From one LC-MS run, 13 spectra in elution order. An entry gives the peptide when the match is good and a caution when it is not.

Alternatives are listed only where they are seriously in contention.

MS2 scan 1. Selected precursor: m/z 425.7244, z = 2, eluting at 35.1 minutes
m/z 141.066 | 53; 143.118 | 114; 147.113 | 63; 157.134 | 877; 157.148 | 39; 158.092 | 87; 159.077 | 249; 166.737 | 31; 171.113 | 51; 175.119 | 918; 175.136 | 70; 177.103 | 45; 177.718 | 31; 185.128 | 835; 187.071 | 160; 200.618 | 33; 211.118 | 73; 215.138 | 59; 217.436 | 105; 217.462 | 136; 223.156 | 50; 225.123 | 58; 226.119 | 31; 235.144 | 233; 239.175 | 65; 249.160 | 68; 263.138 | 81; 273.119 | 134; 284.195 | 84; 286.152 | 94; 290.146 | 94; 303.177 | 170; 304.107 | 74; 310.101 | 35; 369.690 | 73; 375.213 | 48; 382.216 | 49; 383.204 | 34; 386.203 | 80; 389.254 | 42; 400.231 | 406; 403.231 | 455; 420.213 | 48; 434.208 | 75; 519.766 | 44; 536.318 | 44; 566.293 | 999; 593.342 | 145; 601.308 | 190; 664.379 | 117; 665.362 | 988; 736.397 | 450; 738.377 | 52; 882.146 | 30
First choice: DAAGFLTR, 0.80
Fragment ions:
  175.119 y1
  389.254 y3
  536.318 y4
  593.342 y5
  664.379 y6
  187.071 b2
  158.092 y1-NH3
  159.077 a2
Likely co-fragmented peptide: LAVYIDR/2 at m/z 425.24, with b2 185.128, b3 284.195, y2 290.146, y3 403.231, y4 566.293, y5 665.362, y6 736.397

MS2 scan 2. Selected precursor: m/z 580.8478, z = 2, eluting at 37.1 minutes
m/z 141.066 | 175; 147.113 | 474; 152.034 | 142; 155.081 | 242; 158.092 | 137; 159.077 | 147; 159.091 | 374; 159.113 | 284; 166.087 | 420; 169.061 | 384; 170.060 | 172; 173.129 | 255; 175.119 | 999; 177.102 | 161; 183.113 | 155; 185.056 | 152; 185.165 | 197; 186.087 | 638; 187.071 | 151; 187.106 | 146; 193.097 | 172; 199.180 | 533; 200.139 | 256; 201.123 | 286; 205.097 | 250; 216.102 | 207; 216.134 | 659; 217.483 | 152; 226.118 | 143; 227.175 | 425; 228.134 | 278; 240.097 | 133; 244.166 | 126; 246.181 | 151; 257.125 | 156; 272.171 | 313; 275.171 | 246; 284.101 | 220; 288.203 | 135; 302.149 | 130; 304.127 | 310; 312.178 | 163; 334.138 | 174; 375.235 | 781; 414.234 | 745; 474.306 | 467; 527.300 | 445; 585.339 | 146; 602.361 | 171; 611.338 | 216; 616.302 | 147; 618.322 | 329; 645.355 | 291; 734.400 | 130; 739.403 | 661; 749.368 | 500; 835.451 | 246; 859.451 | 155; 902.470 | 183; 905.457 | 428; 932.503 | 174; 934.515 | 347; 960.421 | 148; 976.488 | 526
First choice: LLVTASTSLQK, 0.75
Fragment ions:
  147.113 y1
  275.171 y2
  734.400 y7
  835.451 y8
  934.515 y9
  227.175 b2
  645.355 y6-H2O
  199.180 a2
Likely co-fragmented peptide: GQAGVM(+15.99)GFPGPK/2 at m/z 581.29, with b2 186.087, y2 244.166, b3 257.125, y7 749.368, y9 905.457, y10 976.488

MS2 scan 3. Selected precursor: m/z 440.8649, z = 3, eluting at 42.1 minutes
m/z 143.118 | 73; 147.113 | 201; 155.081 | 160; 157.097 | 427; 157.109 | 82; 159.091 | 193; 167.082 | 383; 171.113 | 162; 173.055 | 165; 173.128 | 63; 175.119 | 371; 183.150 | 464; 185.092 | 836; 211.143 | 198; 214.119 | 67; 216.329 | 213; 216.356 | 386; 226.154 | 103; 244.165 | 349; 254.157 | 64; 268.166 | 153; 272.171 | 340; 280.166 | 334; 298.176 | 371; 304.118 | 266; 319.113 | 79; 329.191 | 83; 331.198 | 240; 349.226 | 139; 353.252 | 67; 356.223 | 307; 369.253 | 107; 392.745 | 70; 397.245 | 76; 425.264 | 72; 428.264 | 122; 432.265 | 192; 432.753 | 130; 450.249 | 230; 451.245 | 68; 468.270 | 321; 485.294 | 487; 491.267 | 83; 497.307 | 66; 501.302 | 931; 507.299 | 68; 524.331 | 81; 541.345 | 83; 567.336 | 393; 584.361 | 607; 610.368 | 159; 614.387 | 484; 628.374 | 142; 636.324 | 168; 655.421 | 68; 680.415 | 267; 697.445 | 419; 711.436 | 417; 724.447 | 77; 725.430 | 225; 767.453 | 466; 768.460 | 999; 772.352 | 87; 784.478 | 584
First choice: no confident match

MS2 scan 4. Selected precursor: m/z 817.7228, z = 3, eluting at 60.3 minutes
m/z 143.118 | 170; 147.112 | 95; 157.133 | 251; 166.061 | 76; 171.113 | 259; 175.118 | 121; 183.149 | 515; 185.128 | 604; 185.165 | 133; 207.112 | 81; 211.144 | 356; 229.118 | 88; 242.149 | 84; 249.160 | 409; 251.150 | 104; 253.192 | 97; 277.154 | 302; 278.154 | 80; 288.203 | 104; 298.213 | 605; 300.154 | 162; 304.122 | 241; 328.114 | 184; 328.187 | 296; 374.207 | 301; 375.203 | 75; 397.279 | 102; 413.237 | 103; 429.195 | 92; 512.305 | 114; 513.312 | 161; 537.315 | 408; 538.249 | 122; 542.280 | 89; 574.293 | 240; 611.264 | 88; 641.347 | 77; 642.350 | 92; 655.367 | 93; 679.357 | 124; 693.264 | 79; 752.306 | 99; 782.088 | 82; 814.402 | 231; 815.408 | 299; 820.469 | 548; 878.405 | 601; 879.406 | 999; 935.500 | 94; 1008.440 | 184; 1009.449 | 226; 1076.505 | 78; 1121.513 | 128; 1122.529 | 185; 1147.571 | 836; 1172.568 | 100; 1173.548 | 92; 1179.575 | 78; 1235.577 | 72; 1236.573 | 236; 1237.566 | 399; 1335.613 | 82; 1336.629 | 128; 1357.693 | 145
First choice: VAELSSDDFHLDRHLYFAC(+57.02)R, 0.40
Fragment ions:
  175.118 y1
  1237.566 y9
  1076.505 y17^2+
  171.113 b2
  300.154 b3
  413.237 b4
  143.118 a2
Likely co-fragmented peptide: AILVDLEPGTM(+15.99)DSVR/2 at m/z 816.42, with b2 185.128, b3 298.213, b4 397.279, b5 512.305, y8 878.405

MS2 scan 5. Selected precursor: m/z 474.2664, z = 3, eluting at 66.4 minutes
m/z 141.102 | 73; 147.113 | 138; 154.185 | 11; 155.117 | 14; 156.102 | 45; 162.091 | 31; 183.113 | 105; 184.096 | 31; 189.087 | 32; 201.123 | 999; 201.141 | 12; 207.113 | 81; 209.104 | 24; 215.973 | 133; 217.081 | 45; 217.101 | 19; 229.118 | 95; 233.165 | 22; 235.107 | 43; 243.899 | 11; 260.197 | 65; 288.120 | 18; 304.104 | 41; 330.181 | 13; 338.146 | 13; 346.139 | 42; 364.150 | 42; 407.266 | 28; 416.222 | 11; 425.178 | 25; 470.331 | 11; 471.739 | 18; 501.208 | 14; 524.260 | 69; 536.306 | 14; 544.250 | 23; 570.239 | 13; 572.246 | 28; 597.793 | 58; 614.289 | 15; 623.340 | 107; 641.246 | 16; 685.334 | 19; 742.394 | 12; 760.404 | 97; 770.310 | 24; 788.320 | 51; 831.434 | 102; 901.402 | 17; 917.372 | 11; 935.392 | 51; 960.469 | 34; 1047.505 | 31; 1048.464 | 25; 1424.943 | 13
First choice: no confident match
Part of the spectrum fits: DLFSEAHSEFLK/3 at m/z 474.90, with y1 147.113, b2 229.118, y2 260.197, y3 407.266, y4 536.306, y5 623.340, y6 760.404, y7 831.434, y9 1047.505

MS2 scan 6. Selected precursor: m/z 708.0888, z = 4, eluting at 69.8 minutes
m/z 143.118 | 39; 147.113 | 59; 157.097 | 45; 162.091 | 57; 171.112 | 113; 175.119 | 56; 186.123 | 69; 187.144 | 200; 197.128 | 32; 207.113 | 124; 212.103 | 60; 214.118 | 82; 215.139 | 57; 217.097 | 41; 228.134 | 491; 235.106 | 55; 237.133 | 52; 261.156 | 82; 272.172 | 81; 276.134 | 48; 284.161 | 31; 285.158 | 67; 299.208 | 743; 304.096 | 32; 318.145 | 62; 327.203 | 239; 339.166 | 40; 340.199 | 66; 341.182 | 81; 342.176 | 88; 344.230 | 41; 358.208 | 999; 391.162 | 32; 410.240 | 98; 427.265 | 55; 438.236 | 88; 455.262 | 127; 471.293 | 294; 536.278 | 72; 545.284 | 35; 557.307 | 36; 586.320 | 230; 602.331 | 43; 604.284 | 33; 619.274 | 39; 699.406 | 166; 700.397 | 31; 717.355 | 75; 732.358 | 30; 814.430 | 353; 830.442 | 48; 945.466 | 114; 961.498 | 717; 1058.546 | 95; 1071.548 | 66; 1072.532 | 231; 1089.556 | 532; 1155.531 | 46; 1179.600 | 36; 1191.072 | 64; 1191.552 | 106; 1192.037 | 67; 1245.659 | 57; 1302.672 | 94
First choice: no peptide assigned
Part of the spectrum fits: LGGVQFDIDLPNK/2 at m/z 708.38, with y1 147.113, b2 171.112, b3 228.134, y2 261.156, b4 327.203, y3 358.208, b5 455.262, y4 471.293, y5 586.320, b6 602.331, y6 699.406, b7 717.355, y7 814.430, b8 830.442, b9 945.466, y8 961.498, b10 1058.546, y9 1089.556, y12 1302.672

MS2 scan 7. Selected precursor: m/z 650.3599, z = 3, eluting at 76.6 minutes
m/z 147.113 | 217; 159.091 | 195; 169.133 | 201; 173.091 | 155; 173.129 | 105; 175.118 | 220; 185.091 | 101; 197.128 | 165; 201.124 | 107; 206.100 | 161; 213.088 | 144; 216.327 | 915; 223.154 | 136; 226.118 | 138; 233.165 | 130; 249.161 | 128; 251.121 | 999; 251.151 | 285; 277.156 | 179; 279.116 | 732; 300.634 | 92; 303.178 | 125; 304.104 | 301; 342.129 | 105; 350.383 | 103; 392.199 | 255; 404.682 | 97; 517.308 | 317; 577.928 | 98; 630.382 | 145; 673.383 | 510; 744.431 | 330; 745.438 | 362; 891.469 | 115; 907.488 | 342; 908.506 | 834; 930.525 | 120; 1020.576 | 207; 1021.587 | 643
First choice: no confident match

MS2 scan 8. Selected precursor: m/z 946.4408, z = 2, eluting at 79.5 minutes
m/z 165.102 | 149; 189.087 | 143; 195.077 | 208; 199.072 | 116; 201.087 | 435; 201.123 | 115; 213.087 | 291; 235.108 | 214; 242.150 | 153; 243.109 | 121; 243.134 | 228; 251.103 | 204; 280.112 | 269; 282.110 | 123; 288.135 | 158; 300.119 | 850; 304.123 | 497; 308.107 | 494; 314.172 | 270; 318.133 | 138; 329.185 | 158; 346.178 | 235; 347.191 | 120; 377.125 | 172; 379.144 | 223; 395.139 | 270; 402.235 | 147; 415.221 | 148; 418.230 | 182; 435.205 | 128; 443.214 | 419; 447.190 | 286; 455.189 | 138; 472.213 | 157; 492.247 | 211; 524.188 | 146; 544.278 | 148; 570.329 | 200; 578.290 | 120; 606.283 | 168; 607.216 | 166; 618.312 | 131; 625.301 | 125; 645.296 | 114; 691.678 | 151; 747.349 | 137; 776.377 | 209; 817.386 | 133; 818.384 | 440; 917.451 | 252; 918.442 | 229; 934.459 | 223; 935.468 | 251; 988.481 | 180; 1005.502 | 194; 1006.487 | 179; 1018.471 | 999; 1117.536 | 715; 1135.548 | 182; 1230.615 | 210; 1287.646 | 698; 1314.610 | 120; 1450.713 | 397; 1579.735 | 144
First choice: unknown
Part of the spectrum fits: AELEYGLVAEAEAEAAEK/2 at m/z 946.96, with b2 201.087, b3 314.172, y3 347.191, y4 418.230, b4 443.214, y6 618.312, y7 747.349, y8 818.384, y10 1018.471, y11 1117.536, y12 1230.615, y13 1287.646, y14 1450.713

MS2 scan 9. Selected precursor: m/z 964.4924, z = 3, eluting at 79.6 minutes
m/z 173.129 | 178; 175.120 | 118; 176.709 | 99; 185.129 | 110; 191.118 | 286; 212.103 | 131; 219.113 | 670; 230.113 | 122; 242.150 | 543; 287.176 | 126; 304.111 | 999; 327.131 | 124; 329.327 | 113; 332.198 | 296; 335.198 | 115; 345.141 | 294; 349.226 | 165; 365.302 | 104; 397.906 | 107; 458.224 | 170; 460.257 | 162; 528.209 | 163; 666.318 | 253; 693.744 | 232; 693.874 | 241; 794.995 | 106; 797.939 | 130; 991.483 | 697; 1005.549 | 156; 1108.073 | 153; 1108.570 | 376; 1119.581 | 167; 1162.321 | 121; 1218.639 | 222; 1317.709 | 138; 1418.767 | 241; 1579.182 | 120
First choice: none found

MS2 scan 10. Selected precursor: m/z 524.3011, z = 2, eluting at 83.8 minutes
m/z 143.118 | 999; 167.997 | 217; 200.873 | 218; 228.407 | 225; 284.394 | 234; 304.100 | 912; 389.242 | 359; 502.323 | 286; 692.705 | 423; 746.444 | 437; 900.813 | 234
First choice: GLMMLILEK, 0.85
Fragment ions:
  389.242 y3
  502.323 y4
  746.444 y6
  143.118 a2

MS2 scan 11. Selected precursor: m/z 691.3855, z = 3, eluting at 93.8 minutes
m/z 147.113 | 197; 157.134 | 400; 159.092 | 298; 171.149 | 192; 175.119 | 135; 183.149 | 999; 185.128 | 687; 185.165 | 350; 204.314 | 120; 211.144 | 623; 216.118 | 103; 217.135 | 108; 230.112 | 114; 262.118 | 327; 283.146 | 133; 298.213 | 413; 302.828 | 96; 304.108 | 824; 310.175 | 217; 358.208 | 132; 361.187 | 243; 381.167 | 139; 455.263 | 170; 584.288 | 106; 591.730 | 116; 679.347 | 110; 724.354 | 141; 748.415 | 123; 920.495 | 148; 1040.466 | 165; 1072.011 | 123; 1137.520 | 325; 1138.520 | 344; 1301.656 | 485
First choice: LALVFNIPFHQINQVYR, 0.90
Fragment ions:
  175.119 y1
  679.347 y5
  920.495 y7
  185.128 b2
  298.213 b3
  157.134 a2
  361.187 internal-VFN
  455.263 internal-INQV

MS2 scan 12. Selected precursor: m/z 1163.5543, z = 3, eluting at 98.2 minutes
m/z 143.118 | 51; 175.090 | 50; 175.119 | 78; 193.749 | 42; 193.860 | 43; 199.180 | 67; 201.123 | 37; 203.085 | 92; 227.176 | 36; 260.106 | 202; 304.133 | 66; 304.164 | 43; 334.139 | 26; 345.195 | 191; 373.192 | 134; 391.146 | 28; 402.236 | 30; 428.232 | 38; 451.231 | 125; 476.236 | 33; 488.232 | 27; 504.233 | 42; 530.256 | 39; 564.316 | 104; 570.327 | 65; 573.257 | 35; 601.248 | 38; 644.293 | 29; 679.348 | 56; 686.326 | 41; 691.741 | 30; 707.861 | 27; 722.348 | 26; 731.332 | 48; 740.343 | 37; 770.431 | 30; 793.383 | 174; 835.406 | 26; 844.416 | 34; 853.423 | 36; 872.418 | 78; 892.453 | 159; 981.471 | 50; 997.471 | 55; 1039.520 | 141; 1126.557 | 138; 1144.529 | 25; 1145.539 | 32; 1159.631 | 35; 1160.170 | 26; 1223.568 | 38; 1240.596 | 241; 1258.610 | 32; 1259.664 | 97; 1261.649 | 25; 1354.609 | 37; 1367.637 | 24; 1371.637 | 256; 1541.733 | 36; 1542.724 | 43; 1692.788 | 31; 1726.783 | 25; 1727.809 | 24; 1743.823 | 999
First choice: no confident match

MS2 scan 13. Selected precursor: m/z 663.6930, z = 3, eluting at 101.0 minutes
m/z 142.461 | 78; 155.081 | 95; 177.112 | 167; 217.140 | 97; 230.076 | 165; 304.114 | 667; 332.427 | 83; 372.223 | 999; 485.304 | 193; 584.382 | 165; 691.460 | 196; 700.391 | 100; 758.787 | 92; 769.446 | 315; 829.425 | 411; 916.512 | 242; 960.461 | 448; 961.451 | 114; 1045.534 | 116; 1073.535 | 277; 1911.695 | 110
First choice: RLLEGMEMIFGQVIPGAK, 0.90
Fragment ions:
  372.223 y4
  485.304 y5
  584.382 y6
  769.446 y8
  916.512 y9
  700.391 b6
  829.425 b7
  960.461 b8
  1073.535 b9
  155.081 internal-PG

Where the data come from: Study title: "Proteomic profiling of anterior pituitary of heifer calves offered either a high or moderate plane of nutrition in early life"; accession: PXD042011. The origin of the sample is Bos taurus. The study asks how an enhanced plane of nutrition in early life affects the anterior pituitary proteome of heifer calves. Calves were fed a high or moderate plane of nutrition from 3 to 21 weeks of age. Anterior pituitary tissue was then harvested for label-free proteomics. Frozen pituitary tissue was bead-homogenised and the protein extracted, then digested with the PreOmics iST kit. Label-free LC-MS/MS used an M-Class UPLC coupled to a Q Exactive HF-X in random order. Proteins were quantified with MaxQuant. Recorded for this sample: material: anterior pituitary; time: 21 weeks of age. The sample was digested using trypsin. Method used for fragmentation: HCD.